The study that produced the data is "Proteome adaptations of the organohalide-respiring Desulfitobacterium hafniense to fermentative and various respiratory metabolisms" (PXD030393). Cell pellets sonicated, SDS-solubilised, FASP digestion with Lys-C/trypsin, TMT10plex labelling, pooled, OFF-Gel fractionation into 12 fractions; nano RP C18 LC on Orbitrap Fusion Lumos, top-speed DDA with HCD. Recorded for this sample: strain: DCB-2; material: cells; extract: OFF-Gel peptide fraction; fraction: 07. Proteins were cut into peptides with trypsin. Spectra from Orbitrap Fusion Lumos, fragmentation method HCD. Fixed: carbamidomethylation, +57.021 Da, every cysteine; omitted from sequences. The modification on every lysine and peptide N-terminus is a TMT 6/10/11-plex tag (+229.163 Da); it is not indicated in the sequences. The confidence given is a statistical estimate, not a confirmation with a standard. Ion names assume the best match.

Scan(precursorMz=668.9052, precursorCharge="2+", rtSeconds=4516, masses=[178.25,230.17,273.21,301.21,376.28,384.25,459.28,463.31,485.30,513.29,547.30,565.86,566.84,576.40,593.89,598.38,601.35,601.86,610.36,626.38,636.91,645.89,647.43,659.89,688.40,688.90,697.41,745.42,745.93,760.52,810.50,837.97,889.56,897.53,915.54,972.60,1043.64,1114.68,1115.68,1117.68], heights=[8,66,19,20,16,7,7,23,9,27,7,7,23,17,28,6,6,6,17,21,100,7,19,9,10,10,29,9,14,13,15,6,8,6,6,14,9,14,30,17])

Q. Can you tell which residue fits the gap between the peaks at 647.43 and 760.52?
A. That is a gap of 113.09, so it matches leucine or isoleucine (L/I) (residue mass 113.08).

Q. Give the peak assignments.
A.
mz,ion
376.28,y1
463.31,y2
576.40,y3
647.43,y4
760.52,y5
889.56,y6
301.21,b1
972.60,y7-CH4SO
384.25,b2-CH4SO
513.29,b3-CH4SO
626.38,b4-CH4SO
697.41,b5-CH4SO
810.50,b6-CH4SO
897.53,b7-CH4SO
273.21,a1
636.91,p-CH4SO 2+
230.17,whole tag

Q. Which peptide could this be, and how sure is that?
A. AM(ox)ELALSK (confidence 99%)

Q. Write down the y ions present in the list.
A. y1, y2, y3, y4, y5 and y6.